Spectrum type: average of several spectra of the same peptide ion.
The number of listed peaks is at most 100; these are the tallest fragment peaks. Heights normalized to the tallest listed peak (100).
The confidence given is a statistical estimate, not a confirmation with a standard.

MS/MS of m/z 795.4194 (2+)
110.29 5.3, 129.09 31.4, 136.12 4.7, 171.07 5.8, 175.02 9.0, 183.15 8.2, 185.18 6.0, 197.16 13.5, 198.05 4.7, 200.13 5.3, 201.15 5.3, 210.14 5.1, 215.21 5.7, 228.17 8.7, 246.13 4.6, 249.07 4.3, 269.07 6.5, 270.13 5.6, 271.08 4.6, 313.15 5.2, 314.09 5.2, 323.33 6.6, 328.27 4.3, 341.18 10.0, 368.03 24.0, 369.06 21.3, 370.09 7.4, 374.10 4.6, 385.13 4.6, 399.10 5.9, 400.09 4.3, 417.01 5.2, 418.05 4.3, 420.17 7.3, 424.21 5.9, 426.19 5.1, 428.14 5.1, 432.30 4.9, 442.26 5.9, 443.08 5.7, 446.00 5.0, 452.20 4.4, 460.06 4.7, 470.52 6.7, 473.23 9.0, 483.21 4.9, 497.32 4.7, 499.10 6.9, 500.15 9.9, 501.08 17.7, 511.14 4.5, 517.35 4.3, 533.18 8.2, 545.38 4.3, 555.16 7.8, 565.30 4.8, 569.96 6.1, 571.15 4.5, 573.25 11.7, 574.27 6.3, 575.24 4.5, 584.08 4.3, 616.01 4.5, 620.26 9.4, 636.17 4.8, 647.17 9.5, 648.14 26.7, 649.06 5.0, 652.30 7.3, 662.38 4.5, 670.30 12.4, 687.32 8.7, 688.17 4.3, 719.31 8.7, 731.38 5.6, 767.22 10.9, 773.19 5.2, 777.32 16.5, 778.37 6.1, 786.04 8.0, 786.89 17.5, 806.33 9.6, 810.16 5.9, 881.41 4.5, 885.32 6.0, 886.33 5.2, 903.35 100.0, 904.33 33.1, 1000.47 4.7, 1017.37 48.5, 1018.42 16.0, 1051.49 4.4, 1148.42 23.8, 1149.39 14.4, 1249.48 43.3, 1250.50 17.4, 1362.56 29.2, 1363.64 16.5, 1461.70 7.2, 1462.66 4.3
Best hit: KVLTMNPSGELSSAR [99%]
Explained intensity: 52%
Cleavages seen: 13 of 14
From protein: Phenylalanine/tyrosine ammonia-lyase (PAL1, Q8VXG7)
Species: Zea mays
Residues the ladder does not order: none
Annotation: 175.02 = y(1) +R, 246.13 = y(2) +A, 420.17 = y(4) +SS, 533.18 = y(5) +L, 662.38 = y(6) +E, 719.31 = y(7) +G, 806.33 = y(8) +S, 903.35 = y(9) +P, 452.20 = y(9)++, 1017.37 = y(10) +N, 1148.42 = y(11) +M, 1249.48 = y(12) +T, 1362.56 = y(13) +L, 1461.70 = y(14) +V, 731.38 = y(14)++, 228.17 = b(2) +KV, 341.18 = b(3) +L, 442.26 = b(4) +T, 573.25 = b(5) +M, 687.32 = b(6) +N, 885.32 = y(9)-H2O, 1000.47 = y(10)-NH3, 500.15 = y(10)-H2O++, 210.14 = b(2)-H2O, 424.21 = b(4)-H2O, 555.16 = b(5)-H2O, 670.30 = b(6)-NH3, 200.13 = a(2), 313.15 = a(3), 688.17 = b(6) M+1, 904.33 = y(9) M+1, 1018.42 = y(10) M+1, 1149.39 = y(11) M+1, 1250.50 = y(12) M+1, 1363.64 = y(13) M+1, 1462.66 = y(14) M+1

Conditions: The sample analysed here came from Zea mays. Precursors were fragmented using HCD. Low-resolution MS/MS; allow 0.5 m/z on fragment masses.